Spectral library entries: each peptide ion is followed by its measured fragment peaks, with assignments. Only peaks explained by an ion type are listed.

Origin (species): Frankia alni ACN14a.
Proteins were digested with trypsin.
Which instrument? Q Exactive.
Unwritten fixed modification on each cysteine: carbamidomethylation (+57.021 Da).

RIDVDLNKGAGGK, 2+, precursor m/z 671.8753
112.087 8 immonium R-17
129.103 32 y1-18
147.113 13 y1
186.124 7 y2-18
204.134 21 y2
261.156 48 y3
332.193 18 y4
371.203 8 internal NKGA
385.219 51 b3
389.214 64 y5
484.287 13 b4
497.277 11 b9-18^2+
506.283 12 b9^2+
541.802 9 b10^2+
582.282 13 b5-17
599.316 83 b5
631.350 8 y7
662.870 66 parent-18^2+
663.369 100 parent-17^2+
712.402 18 b6
744.436 30 y8
826.446 27 b7
954.535 45 b8
958.535 20 y10
1011.564 11 b9
1054.602 9 a10
1082.596 20 b10
1139.621 9 b11
Est. probability: 99%

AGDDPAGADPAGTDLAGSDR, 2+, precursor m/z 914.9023
129.066 3 b2
141.102 4 internal PA-28
169.098 6 internal PA
175.119 8 y1
213.087 2 internal DP
226.119 5 internal PAG
244.093 4 b3
284.122 3 internal DPA
288.083 3 internal GDD
297.155 6 internal PAGA
315.130 2 internal AGAD
341.106 1 b4-18
341.146 3 internal DPAG
359.120 10 b4
385.135 3 internal GDDP
412.183 28 internal PAGAD
434.198 7 y4
438.163 3 b5-18
456.173 4 b5
505.234 6 y5
509.198 2 b6-18
527.210 13 b6
530.257 4 y11^2+
566.218 2 b7-18
584.230 6 b7
618.322 12 y6
637.260 2 b8-18
655.268 11 b8
733.348 4 y7
735.844 19 y16^2+
770.295 11 b9
816.386 10 y8-18
834.391 3 y8
891.418 11 y9
962.451 5 y10
1041.497 5 y11-18
1042.480 2 y11-17
1059.508 100 y11
1156.529 5 y12-18
1157.525 6 y12-18 isotope
1174.537 21 y12
1245.569 8 y13
1302.597 20 y14
1373.630 8 y15
1470.680 6 y16
Est. probability: 99%

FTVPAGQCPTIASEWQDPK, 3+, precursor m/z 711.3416
147.113 9 y1
159.092 19 immonium W
169.097 7 internal PA
171.113 8 internal PT-28
173.129 15 internal TV-28
181.097 11 internal PT-18
186.088 6 internal GQ
199.108 6 internal PT
201.124 10 internal TV
221.128 18 a2
226.119 6 internal PAG
226.155 16 y2-18
231.113 79 b2-18
244.166 100 y2
249.123 25 b2
330.181 39 b3-18
346.118 6 internal GQC
354.177 24 internal PAGQ
359.192 11 y3
430.171 14 internal WQD
487.255 9 y4
514.208 23 internal PAGQC
673.332 28 y5
683.355 6 b7-18
701.364 7 b7
802.376 14 y6
843.384 6 b8-18
861.391 11 b8
883.919 5 y16-18^2+
884.407 6 y16-17^2+
889.405 40 y7
942.429 6 y8-18
960.443 50 y8
1041.484 11 b10-18
1059.495 7 b10
1073.530 13 y9
1253.609 6 y11-18
1271.628 17 y11
Est. probability: 99%